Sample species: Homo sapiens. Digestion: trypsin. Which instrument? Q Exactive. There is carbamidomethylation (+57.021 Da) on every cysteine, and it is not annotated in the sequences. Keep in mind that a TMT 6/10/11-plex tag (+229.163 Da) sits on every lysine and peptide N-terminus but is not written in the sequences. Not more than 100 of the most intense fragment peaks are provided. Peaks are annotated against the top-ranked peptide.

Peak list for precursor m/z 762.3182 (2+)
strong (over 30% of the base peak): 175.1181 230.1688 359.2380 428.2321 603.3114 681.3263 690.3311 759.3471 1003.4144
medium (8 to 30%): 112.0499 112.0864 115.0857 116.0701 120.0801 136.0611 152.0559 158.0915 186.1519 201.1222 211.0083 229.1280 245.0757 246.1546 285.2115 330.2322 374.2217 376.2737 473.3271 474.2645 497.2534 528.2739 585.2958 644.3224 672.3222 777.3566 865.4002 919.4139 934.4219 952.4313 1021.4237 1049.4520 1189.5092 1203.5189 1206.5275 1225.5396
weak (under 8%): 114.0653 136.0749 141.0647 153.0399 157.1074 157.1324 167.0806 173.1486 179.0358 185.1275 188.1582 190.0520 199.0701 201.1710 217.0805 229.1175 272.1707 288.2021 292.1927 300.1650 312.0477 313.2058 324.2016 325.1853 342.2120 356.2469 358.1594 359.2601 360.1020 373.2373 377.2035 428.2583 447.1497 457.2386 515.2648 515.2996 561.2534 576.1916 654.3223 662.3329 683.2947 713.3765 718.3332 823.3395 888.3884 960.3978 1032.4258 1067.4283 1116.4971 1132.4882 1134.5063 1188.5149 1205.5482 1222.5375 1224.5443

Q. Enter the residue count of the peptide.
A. Peptide length = 10 residues.

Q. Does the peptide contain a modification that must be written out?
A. Yes. The peptide carries the following: oxidation on M1 and phosphorylation on S3.

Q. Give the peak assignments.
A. immonium R-NH3 (112.0864) | immonium F (120.0801) | y1-H2O (157.1074) | y1-NH3 (158.0915) | y1 (175.1181) | y2-NH3 (229.1280) | cleaved tag (230.1688) | y2 (246.1546) | y3-NH3 (342.2120) | EDL internal (358.1594) | y3 (359.2380) | DED internal (360.1020) | b1 (377.2035) | b2-CH4SO (428.2321) | y4-NH3 (457.2386) | y4 (474.2645) | b3-H3PO4 (561.2534) | y5-H2O (585.2958) | y5 (603.3114) | y6 (718.3332) | b5-H3PO4 (823.3395) | y7 (865.4002) | y8-H3PO4 (934.4219) | y9-H3PO4 (1049.4520)

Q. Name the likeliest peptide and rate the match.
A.
  M[Oxidation]DS[Phospho]FDEDLAR	very high, 99%

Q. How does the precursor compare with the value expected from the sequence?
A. Calculation gives m/z 762.3180, hence an error of +0.3 ppm.

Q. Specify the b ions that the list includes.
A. b1.

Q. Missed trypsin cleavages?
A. No missed cleavages.